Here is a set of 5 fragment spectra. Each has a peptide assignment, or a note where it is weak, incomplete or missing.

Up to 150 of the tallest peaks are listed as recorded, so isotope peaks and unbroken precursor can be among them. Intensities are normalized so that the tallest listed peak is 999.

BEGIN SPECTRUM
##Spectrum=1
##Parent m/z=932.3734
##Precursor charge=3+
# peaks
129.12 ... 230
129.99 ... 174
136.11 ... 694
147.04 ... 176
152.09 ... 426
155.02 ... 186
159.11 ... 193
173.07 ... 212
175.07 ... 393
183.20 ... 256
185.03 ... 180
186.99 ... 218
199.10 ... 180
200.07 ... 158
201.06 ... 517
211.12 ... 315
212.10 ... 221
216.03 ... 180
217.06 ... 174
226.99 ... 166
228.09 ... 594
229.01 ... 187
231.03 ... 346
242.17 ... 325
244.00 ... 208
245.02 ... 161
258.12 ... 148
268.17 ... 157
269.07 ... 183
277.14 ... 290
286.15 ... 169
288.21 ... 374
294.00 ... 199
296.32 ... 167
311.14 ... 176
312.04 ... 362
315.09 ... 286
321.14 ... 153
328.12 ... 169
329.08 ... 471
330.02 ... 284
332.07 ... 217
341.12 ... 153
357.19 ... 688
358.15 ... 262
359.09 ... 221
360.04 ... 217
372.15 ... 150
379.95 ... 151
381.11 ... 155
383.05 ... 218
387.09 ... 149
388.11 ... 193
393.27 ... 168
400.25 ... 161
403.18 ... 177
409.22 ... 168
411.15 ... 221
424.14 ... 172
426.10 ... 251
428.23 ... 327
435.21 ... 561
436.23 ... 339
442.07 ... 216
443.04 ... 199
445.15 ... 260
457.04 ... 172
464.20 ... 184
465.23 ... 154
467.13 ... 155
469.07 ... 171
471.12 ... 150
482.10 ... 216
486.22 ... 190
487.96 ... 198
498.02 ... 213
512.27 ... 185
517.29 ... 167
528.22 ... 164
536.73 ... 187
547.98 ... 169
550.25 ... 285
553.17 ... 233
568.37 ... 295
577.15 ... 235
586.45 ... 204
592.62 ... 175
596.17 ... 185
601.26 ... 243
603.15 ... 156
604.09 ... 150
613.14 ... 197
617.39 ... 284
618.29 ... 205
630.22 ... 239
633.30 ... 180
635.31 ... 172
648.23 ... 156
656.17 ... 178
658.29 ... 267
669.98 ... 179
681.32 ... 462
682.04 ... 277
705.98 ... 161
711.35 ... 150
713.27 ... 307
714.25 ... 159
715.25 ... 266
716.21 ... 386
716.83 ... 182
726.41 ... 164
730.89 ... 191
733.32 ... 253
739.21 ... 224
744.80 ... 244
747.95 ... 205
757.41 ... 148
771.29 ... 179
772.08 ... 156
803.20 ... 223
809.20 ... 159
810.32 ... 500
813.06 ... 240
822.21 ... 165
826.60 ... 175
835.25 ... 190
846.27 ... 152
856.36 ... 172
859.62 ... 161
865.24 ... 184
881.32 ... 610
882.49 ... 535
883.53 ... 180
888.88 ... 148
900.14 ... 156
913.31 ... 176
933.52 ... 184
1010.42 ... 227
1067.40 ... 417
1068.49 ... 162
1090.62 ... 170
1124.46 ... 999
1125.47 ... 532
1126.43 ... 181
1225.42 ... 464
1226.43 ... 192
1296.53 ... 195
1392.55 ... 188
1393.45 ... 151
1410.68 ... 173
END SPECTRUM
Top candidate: VQEAQDS(ph)DSDTEGGATGGEAEMDFLR [possible, 50%]; VQEAQDSDS(ph)DTEGGATGGEAEMDFLR [unlikely, 30%]; VQEAQDSDSDT(ph)EGGATGGEAEMDFLR [unlikely, 15%]
Protein match: NAD-dependent protein deacetylase sirtuin-2 (Sirt2, Q8VDQ8); Species: Mus musculus
Peak identities, assuming the first: y_1 175.07; b_2 228.09; y_2 288.21; a_3 329.08; b_3 357.19; b_4-NH3 411.15; b_4 428.23; y_3 435.21; y_4 550.25; y_5 681.32; y_14²⁺ 705.98; y_6 810.32; y_7 881.32; y_8 1010.42; y_9 1067.40; y_9 13C 1068.49; y_10 1124.46; y_10 13C 1125.47; y_11 1225.42; y_11 13C 1226.43; y_12 1296.53; y_14 1410.68

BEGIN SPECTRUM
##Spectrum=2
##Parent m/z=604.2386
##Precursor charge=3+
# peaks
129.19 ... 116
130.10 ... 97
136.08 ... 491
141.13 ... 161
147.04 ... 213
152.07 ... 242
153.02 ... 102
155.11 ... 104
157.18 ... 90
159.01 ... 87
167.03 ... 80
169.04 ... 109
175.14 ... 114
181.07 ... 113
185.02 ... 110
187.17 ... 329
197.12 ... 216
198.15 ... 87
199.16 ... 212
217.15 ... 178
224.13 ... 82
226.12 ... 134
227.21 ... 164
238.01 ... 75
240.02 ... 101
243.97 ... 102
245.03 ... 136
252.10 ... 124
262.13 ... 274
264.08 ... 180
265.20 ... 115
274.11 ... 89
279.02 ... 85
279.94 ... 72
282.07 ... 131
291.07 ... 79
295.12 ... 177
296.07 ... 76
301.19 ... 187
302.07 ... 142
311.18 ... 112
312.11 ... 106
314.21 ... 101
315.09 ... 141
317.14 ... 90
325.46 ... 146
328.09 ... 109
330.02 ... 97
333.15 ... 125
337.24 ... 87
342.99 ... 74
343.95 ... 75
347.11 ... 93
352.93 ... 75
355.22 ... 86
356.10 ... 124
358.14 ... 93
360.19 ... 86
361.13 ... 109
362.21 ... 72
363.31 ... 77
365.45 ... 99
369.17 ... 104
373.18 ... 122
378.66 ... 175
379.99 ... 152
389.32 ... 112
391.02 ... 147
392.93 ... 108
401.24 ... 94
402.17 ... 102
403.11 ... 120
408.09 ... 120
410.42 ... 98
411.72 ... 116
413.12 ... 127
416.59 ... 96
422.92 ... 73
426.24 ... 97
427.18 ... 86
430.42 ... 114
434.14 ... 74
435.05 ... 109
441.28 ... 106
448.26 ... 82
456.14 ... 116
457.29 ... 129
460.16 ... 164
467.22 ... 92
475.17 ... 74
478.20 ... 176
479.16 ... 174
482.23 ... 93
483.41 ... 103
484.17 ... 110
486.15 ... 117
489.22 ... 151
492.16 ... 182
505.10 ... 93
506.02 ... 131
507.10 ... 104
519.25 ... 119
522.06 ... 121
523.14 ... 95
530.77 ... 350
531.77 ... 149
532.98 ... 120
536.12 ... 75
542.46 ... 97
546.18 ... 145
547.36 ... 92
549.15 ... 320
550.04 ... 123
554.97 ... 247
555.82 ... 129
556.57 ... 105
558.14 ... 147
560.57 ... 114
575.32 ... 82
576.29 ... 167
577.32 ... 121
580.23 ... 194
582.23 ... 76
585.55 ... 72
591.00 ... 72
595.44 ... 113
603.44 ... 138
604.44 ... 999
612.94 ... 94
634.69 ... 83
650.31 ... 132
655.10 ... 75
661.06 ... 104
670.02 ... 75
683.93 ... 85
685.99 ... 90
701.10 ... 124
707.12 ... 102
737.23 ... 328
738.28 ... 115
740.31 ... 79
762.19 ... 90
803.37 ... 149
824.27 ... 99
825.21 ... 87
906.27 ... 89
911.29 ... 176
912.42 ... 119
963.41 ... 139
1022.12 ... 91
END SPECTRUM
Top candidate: LT(ph)PTT(ph)PESSSTGTEDK [likely, 80%]; LT(ph)PT(ph)TPESSSTGTEDK [unlikely, 10%]
Protein match: Sequestosome-1 (Sqstm1, Q64337); Species: Mus musculus
Peak identities, assuming the first: y_1 147.04; y_2 262.13; b_2 295.12; y_9²⁺ 456.14; y_4 492.16; y_5 549.15; y_5 13C 550.04; y_6 650.31; y_7 737.23; y_7 13C 738.28; y_8 824.27; y_9 911.29; y_9 13C 912.42

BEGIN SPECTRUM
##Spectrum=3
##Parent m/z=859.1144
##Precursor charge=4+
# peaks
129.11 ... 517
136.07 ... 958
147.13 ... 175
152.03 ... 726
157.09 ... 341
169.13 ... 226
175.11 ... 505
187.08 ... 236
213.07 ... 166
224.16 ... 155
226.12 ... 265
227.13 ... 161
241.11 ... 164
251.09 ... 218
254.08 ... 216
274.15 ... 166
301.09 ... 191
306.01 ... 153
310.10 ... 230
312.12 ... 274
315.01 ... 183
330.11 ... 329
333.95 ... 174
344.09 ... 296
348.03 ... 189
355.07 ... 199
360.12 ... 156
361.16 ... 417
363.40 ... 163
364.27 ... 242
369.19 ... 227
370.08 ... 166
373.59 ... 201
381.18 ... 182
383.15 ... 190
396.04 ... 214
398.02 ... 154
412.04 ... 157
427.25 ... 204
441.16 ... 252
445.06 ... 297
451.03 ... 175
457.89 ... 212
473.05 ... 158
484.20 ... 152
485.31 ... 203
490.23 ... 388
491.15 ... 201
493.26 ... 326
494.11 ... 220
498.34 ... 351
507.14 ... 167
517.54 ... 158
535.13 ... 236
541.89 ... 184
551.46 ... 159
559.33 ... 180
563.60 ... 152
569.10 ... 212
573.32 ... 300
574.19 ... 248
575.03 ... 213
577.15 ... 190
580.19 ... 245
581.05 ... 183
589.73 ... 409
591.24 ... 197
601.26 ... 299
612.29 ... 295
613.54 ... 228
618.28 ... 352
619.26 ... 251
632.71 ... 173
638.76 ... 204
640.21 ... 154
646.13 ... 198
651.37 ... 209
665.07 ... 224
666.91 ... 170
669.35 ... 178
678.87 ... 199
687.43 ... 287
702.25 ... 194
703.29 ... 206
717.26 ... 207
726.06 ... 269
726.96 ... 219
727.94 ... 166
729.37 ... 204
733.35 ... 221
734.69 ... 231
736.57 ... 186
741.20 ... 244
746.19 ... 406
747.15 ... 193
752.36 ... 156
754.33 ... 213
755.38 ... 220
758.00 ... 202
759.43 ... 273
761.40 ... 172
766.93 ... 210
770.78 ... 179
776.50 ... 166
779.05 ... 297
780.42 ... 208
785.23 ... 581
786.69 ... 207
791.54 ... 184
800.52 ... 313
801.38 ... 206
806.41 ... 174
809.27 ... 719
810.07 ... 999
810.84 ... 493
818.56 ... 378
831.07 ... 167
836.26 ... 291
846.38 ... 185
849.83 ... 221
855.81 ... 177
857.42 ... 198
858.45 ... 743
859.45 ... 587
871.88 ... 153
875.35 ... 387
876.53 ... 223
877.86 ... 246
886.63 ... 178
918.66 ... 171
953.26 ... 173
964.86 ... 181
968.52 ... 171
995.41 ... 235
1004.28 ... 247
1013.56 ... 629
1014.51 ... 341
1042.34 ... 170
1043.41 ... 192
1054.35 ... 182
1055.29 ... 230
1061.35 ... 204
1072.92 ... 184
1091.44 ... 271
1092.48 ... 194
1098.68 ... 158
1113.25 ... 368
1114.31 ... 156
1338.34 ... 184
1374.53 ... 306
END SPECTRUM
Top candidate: KNTTKPETIPDMEDS(ph)PPVS(ph)DSEEQQESVR [likely, 80%]; KNTTKPETIPDMEDS(ph)PPVSDS(ph)EEQQESVR [unlikely, 20%]
Protein match: Death-inducer obliterator 1 (Dido1, Q8C9B9); Species: Mus musculus
Peak identities, assuming the first: y_1-H2O 157.09; y_1 175.11; b_2-NH3 226.12; y_2 274.15; y_3 361.16; y_4 490.23; b_5 573.32; y_5-NH3 601.26; y_5 618.28; y_6 746.19; y_6 13C 747.15; y_7 875.35; y_7 13C 876.53; b_9 1013.56; b_9 13C 1014.51; y_9 1091.44; y_9 13C 1092.48; y_12-H3PO4 1374.53

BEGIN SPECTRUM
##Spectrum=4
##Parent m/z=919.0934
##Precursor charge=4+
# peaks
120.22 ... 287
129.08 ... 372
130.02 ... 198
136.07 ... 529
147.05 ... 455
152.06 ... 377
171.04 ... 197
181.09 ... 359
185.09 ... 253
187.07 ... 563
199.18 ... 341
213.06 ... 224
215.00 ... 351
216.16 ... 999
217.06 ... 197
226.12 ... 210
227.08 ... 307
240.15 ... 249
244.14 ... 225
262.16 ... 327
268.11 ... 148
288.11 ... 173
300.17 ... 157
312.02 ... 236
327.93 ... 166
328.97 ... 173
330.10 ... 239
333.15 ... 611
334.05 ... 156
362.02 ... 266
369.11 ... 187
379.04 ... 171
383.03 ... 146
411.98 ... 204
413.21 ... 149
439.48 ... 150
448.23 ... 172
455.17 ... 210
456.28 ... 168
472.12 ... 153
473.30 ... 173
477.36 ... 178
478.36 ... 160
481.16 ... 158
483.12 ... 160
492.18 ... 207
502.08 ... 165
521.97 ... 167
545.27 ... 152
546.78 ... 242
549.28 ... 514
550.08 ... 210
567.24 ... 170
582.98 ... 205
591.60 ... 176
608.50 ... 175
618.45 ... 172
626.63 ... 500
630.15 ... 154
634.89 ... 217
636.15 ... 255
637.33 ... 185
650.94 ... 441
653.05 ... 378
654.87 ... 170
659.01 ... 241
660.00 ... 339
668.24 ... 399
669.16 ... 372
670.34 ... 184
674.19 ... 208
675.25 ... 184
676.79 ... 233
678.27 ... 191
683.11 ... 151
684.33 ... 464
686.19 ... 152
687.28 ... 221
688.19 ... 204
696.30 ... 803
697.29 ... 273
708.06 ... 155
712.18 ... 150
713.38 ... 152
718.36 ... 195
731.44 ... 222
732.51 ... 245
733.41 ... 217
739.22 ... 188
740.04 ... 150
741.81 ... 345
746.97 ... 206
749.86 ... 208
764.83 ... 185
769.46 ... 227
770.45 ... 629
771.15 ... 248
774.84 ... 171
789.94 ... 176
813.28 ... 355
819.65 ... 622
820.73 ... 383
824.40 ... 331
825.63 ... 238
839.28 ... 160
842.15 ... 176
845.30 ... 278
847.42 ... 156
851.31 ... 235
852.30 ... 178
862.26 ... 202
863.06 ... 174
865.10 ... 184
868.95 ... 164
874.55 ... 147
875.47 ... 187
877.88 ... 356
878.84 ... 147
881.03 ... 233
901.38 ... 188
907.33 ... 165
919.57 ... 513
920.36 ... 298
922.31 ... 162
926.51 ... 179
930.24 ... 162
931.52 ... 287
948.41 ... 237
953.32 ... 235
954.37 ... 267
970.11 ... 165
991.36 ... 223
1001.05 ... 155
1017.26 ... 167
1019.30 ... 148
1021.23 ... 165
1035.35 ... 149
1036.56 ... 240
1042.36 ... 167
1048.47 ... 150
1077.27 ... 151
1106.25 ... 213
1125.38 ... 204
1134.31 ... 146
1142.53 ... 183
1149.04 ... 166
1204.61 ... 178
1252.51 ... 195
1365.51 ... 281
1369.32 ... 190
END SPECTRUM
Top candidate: SQLDDHPES(ph)DEENFVDVGDDS(ph)DDEKFTDADK [confident, 98%]
Molecular formula: C144H211N37O72P2; Calculated monoisotopic mass: 3672.3462 Da; Precursor error: -0.5 ppm; Matched intensity: 24%; Protein match: CCAAT/enhancer-binding protein zeta (Cebpz, P53569); Species: Mus musculus
Peak identities: immonium F 120.22; y_1-H2O 129.08; y_1 147.05; b_2 216.16; y_2-H2O 244.14; y_2 262.16; y_3 333.15; y_4 448.23; b_9²⁺ 545.27; y_5 549.28; y_5 13C 550.08; y_17³⁺ 650.94; b_6-H2O or y_6-H2O 678.27; y_12-H3PO4²⁺ 684.33; y_6 or b_6 696.30; y_13-H3PO4²⁺ 741.81; y_14-H3PO4²⁺ 770.45; b_14-H3PO4²⁺ 813.28; y_7 824.40; y_15²⁺ 868.95; b_8 922.31; y_16²⁺ 926.51; b_9-H3PO4 991.36; y_11-H3PO4 1252.51

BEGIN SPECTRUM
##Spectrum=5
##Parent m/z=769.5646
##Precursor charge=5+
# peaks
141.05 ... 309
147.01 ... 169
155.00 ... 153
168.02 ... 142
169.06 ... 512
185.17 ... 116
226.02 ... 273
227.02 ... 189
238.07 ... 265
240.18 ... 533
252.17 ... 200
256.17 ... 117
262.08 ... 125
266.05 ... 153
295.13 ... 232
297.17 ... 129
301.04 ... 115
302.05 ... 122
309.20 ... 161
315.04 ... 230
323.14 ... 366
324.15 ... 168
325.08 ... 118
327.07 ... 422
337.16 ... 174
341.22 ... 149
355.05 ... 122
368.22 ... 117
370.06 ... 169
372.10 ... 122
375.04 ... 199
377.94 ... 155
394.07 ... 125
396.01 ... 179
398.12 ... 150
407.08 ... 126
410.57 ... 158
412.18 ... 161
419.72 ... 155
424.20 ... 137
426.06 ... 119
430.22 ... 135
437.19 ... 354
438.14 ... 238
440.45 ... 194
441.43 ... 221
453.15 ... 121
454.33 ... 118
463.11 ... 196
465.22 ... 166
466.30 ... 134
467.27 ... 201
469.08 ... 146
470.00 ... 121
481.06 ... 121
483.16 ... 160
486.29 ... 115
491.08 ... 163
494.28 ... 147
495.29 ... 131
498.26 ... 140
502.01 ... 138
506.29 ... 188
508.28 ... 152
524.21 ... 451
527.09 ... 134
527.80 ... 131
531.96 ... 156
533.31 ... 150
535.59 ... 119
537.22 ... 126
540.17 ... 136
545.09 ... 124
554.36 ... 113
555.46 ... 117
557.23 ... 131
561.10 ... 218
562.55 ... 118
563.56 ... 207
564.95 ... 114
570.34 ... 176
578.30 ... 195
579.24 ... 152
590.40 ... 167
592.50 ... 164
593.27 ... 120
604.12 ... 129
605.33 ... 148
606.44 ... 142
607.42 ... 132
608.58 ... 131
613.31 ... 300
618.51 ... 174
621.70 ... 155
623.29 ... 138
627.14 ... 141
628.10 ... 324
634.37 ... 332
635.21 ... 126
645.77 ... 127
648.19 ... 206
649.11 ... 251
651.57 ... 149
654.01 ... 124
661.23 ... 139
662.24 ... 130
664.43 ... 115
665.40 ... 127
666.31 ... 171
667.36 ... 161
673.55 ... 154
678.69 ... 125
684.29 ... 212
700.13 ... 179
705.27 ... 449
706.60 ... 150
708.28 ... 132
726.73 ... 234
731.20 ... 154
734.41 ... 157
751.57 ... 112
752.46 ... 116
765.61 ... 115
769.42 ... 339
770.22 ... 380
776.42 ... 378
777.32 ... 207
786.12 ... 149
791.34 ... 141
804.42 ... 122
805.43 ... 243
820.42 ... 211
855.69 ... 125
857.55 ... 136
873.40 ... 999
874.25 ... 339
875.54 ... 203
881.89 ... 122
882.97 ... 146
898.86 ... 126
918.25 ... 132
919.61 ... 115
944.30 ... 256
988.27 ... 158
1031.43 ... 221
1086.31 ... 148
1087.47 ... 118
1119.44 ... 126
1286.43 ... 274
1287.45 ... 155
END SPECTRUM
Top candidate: no peptide assigned

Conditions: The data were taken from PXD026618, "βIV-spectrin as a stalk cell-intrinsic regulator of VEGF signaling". The sample was obtained from Mus musculus. These spectra were measured on Orbitrap Fusion Lumos. Fragments were measured at unit resolution, so match them within 0.5 m/z.